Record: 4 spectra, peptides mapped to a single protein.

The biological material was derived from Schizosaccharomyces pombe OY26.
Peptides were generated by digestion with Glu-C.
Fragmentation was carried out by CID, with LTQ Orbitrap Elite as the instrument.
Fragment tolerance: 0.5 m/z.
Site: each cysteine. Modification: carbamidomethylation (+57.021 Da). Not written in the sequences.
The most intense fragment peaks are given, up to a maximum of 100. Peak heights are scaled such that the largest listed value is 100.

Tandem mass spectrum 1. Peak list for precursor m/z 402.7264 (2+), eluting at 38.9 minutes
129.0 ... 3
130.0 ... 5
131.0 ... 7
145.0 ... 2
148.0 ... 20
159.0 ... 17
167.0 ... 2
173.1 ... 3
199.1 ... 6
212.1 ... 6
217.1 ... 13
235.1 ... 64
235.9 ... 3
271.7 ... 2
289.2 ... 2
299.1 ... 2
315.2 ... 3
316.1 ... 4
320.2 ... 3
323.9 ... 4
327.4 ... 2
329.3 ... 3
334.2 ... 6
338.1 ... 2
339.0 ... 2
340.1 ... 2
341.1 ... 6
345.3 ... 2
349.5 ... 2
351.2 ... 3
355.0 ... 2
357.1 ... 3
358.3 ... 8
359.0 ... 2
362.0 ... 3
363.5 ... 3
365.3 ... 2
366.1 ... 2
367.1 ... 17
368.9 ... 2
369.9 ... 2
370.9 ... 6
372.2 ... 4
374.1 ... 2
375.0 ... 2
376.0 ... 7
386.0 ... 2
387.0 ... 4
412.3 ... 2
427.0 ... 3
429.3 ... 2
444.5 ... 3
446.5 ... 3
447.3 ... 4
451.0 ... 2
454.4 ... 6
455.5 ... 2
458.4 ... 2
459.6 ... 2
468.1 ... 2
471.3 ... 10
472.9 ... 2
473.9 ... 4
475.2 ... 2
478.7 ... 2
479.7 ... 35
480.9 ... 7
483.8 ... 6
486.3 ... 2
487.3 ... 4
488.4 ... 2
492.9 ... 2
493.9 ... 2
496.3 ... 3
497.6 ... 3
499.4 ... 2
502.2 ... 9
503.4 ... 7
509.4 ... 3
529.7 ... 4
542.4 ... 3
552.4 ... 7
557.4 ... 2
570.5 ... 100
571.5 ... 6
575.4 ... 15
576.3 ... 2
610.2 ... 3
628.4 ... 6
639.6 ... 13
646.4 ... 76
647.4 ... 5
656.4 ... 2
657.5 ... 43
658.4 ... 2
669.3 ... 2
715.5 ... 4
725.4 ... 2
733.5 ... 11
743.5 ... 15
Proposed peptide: ASAKIVSE
Probability: 99%
Not ruled out: n/a
Peaks accounted for:
y1: 148.0
y2: 235.1
y3: 334.2
y4: 447.3
y5: 575.4
y6: 646.4
y7: 733.5
y7++: 367.1
b2: 159.0
b4: 358.3
b5: 471.3
b6: 570.5
b7: 657.5
y2-H2O: 217.1
y6-H2O: 628.4
b6-H2O: 552.4
b7-H2O: 639.6
b6 isotope: 571.5
y5 isotope: 576.3
y6 isotope: 647.4
b7 isotope: 658.4

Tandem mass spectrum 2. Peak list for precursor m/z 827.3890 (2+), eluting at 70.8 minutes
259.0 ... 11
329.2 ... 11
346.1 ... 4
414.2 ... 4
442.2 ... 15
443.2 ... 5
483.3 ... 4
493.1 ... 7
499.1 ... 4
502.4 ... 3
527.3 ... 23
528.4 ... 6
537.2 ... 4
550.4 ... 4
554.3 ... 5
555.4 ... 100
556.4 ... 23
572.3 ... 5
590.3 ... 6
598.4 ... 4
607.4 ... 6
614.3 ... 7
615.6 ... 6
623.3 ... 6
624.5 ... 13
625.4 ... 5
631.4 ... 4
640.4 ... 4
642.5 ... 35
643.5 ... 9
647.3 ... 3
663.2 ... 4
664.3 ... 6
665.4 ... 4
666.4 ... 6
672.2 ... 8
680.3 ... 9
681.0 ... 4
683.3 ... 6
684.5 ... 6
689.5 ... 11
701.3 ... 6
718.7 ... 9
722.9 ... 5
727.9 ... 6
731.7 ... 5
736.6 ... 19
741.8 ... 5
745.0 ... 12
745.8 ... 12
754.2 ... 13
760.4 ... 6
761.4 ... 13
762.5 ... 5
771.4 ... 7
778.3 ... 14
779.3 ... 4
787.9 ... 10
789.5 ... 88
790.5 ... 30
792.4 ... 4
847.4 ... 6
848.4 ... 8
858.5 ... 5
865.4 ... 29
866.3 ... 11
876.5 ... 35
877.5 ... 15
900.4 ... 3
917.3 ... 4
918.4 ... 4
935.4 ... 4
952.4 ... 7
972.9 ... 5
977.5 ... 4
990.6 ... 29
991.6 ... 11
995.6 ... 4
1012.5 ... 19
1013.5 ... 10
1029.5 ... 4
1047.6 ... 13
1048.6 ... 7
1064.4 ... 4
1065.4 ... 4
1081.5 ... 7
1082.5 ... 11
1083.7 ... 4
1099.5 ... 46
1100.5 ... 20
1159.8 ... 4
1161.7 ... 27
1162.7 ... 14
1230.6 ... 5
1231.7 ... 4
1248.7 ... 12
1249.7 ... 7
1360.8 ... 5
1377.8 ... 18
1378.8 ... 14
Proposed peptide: TARLISFSNGNSEEE
Probability: 99%
Not ruled out: n/a
Peaks accounted for:
y4: 493.1
y5: 607.4
y6: 664.3
y7: 778.3
y8: 865.4
y9: 1012.5
y10: 1099.5
b3: 329.2
b4: 442.2
b5: 555.4
b6: 642.5
b7: 789.5
b8: 876.5
b9: 990.6
b10: 1047.6
b11: 1161.7
b12: 1248.7
b13: 1377.8
b13++: 689.5
y5-NH3: 590.3
y6-NH3: 647.3
y7-H2O: 760.4
y8-H2O: 847.4
y10-H2O: 1081.5
y10-NH3: 1082.5
b6-H2O: 624.5
b7-H2O: 771.4
b8-H2O: 858.5
b10-H2O: 1029.5
b12-H2O: 1230.6
a4: 414.2
a5: 527.3
b4 isotope: 443.2
b5 isotope: 556.4
b6 isotope: 643.5
y7 isotope: 779.3
b7 isotope: 790.5
y8 isotope: 866.3
b8 isotope: 877.5
b9 isotope: 991.6
y9 isotope: 1013.5
b10 isotope: 1048.6
y10 isotope: 1100.5
b11 isotope: 1162.7
b12 isotope: 1249.7
b13 isotope: 1378.8

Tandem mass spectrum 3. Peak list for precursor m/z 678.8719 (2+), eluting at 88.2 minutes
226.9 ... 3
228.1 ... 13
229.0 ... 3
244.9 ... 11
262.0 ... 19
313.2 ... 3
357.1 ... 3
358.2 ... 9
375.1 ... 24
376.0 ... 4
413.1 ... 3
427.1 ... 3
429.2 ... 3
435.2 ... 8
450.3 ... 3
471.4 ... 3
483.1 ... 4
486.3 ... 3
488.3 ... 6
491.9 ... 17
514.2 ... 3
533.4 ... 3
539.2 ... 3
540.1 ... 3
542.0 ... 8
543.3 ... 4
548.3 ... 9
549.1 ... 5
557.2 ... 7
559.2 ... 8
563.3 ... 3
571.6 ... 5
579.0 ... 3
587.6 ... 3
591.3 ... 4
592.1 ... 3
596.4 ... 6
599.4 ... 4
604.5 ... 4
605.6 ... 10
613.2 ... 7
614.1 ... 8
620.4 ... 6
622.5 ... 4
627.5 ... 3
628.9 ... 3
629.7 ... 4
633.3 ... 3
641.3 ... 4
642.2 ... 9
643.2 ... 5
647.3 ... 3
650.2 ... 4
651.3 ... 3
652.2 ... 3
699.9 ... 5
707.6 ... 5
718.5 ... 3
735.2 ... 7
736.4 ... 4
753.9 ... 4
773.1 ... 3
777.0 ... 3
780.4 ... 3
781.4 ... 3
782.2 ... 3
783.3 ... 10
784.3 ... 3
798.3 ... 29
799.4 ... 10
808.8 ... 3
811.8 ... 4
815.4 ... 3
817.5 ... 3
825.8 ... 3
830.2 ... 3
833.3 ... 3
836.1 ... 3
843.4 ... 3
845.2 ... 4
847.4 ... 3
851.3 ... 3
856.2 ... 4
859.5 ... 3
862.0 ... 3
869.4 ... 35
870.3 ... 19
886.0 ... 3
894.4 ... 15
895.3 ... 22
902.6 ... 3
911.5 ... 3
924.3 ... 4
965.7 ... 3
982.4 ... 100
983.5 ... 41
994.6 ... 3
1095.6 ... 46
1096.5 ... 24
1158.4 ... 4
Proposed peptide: LAQKDIEAIINE
Probability: 99%
Not ruled out: n/a
Peaks accounted for:
y2: 262.0
y3: 375.1
y4: 488.3
y5: 559.2
b7: 798.3
b8: 869.4
b9: 982.4
b9++: 491.9
b10: 1095.6
b10++: 548.3
y2-NH3: 244.9
y3-H2O: 357.1
y7-H2O: 783.3
b5-NH3: 539.2
b7-H2O: 780.4
b7-NH3: 781.4
b8-H2O: 851.3
y3 isotope: 376.0
b7 isotope: 799.4
b8 isotope: 870.3
b9 isotope: 983.5
b10 isotope: 1096.5

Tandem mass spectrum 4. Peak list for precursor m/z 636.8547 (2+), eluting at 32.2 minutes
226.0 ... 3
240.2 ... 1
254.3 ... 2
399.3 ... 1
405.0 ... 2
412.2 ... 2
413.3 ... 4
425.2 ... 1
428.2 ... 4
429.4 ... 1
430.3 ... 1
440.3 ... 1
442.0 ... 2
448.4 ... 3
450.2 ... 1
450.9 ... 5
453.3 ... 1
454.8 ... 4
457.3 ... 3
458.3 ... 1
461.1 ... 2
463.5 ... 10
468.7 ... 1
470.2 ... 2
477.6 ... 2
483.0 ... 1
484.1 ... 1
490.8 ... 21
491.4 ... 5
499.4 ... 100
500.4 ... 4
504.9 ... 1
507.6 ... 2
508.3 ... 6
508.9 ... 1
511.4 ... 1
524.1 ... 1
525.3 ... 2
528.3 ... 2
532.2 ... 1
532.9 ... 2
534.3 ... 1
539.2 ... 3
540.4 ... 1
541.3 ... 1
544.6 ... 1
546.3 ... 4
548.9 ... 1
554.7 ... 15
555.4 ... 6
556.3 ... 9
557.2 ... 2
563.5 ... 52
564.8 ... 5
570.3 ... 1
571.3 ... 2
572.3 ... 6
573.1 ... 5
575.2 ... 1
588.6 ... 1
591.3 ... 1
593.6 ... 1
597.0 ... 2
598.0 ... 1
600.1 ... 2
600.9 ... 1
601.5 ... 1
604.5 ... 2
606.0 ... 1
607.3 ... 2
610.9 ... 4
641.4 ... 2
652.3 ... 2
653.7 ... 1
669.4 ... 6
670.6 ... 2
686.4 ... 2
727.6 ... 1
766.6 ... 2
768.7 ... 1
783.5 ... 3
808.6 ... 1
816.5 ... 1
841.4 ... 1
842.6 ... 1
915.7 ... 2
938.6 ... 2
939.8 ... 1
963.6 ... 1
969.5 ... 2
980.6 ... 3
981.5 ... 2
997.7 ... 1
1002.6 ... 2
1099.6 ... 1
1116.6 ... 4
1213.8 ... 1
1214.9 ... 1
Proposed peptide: RNSVVLRGDKE
Probability: 99%
Not ruled out: n/a
Peaks accounted for:
y4: 448.4
y9: 1002.6
y10: 1116.6
b4: 457.3
b5: 556.3
b6: 669.4
b9++: 499.4
b10++: 563.5
b5-NH3: 539.2
b9-NH3: 980.6
a5: 528.3
b9-NH3++ or b9-H2O++: 490.8
b10-H2O++ or b10-NH3++: 554.7
b5 isotope: 557.2
b9-NH3 isotope: 981.5

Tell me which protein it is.
Vigilin 1 (vgl1, O59810).

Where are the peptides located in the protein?
LAQKDIEAIINE (323-334), ASAKIVSE (654-661), TARLISFSNGNSEEE (1006-1020), RNSVVLRGDKE (1021-1031).

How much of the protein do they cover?
4% (46 of 1291 residues).